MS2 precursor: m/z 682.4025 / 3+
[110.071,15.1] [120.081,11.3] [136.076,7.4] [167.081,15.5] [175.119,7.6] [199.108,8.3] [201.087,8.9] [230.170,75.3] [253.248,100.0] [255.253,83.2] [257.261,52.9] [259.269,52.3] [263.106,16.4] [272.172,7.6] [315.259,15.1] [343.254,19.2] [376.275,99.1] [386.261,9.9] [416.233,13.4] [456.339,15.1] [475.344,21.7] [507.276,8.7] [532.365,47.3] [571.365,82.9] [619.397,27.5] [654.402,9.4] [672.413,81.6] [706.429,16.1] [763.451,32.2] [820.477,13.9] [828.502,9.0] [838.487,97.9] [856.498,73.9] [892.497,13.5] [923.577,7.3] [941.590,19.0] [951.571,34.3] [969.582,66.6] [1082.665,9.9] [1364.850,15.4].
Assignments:
ion	m/z
y1+	376.28
y2+	475.34
y3+	532.37
y4+	619.40
y5+	706.43
y6+	763.45
y7+	892.50
b1+	343.25
b2+	456.34
b3+	571.37
b4+	672.41
b6+	856.50
b7+	969.58
b8+	1082.67
b4-H2O+	654.40
b6-H2O+	838.49
b7-H2O+	951.57
a1+	315.26
a6+	828.50
a7+	941.59
int(TP)	199.11
int(AE)	201.09
tag ion	230.17
Candidate sequences:
- (tmt)-ILDTPSLLAEGSSGVK(tmt), 0.99
PTMs: a TMT 6/10/11-plex tag on the N-terminus and a TMT 6/10/11-plex tag on K16
Chemical formula: C85[13C]8H159N19[15N]2O29
Theoretical neutral mass: 2044.1822 Da
Error: +1.7 ppm
Bonds covered: 14 of 15
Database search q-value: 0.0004
Measured neutral mass: 2044.186 Da
Residues the ladder does not order: P5-S6

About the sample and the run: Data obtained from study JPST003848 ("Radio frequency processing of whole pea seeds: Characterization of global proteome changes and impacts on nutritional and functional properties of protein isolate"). Sample from Lathyrus oleraceus subsp. oleraceus. The sample: material: seed protein isolate. The proteins underwent trypsin digestion. These spectra were measured on Q Exactive.